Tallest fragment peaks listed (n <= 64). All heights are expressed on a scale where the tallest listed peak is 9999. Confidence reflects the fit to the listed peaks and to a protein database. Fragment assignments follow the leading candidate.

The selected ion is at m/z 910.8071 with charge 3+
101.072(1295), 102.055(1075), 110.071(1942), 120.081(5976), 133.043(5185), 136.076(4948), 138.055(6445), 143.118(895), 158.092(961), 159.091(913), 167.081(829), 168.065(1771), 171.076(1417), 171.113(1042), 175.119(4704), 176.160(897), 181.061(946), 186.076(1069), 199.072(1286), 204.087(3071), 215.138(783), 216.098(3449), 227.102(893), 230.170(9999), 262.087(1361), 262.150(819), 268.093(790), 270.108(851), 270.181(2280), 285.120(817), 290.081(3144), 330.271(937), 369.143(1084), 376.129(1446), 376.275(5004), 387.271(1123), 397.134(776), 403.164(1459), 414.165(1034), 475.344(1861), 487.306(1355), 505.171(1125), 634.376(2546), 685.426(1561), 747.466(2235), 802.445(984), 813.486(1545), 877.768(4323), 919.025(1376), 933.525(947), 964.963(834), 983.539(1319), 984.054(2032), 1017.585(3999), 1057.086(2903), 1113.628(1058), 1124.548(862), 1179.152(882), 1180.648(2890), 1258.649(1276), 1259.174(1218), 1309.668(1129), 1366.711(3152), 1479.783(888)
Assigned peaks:
- y1, 175.119
- y3, 387.271
- y7, 813.486
- y9, 1017.585
- y10, 1180.648
- y12, 1366.711
- y13, 1479.783
- y14^2, 919.025
- y16^2, 1057.086
- y17^2, 1113.628
- b2, 216.098
- b3, 376.129
- b4, 505.171
- y1-NH3, 158.092
- b2-NH3, 199.072
- internal C[Carbamidomethyl]EL, 403.164
- internal FEK[TMT6plex], 634.376
- imm Q, 101.072
- imm E, 102.055
- imm F, 120.081
- imm C(cam), 133.043
- imm Y, 136.076
- cleaved tag, 230.170
Best hit: TNC[Carbamidomethyl]ELFEK[TMT6plex]LGEYGFQNALLVR
Estimated probability: 99%
Modified residues: carbamidomethylation on C3 and a TMT 6/10/11-plex tag on K8
Elemental formula: C120[13C]4H193N30[15N]O36S
Calculated monoisotopic mass: 2729.4050 Da
Bond coverage: 12 of 20
Species: Canis lupus
Residues whose order the peaks leave open: T1-N2, F6-E7, G10-E11, G13-F14, Q15-L18, L19-V20

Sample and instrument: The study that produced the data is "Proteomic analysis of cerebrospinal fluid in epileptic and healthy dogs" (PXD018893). Material from Canis lupus familiaris was analysed. CSF proteins (35 µg) reduced, alkylated, acetone-precipitated, trypsin-digested, TMT sixplex labelled with pooled internal standard; nanoLC on 50 cm PepMap C18, 120 min gradient, Q Exactive Plus positive mode DDA Top8 with HCD. Experimental condition: material: cerebrospinal fluid. The sample was digested using trypsin. MS used: Q Exactive Plus.